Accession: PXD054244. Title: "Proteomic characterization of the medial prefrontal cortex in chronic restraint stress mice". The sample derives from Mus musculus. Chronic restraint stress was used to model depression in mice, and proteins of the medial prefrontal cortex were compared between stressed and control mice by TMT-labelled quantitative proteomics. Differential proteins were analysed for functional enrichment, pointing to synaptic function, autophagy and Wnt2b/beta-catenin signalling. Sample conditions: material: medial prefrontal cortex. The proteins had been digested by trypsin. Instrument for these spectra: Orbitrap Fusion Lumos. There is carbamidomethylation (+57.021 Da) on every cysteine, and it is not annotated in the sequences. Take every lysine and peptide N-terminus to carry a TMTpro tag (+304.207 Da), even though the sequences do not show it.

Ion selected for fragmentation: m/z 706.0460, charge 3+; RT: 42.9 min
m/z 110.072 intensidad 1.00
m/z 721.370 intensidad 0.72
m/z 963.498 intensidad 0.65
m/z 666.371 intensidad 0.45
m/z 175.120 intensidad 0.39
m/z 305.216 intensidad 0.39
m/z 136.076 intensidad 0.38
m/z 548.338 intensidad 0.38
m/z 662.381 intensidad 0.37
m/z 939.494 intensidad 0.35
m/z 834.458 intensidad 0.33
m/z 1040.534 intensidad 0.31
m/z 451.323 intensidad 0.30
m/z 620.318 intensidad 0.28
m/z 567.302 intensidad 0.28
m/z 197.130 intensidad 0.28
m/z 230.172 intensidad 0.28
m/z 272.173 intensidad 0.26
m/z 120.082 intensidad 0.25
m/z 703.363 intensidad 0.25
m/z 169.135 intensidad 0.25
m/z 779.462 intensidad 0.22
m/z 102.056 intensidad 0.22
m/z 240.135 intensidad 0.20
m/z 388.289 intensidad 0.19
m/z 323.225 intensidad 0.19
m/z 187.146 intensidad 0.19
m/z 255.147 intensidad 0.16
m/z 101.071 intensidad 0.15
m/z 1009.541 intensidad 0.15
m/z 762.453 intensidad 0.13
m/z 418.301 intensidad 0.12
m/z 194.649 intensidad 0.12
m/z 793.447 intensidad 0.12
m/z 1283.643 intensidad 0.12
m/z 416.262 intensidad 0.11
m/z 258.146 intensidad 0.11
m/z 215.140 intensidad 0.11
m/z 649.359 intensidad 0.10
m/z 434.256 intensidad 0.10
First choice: EGETLELTCLVTGHPR
ID confidence: highly likely
Mods: only the fixed ones; Calculated mass: 2115.0955 Da; Matched intensity: 66%; Backbone bonds with an ion: 12 of 15; Observed mass: 2115.116 Da; Stretches of unproven order: G2-E3, T12-H14
Labelled peaks: Imm-H (110.072); b4 (721.370); b6 (963.498); y6 (666.371); y1 (175.120); whole tag (305.216); y8 (939.494); b5 (834.458); y9 (1040.534); b3 (620.318); y5 (567.302); int(TL-H2O) (197.130); y2 (272.173); b4-H2O (703.363); y7 (779.462); Imm-E (102.056); int(VTG-H2O) (240.135); int(TL-CO) (187.146); y2-NH3 (255.147); int(VTG) (258.146); int(TL) (215.140); b1 (434.256)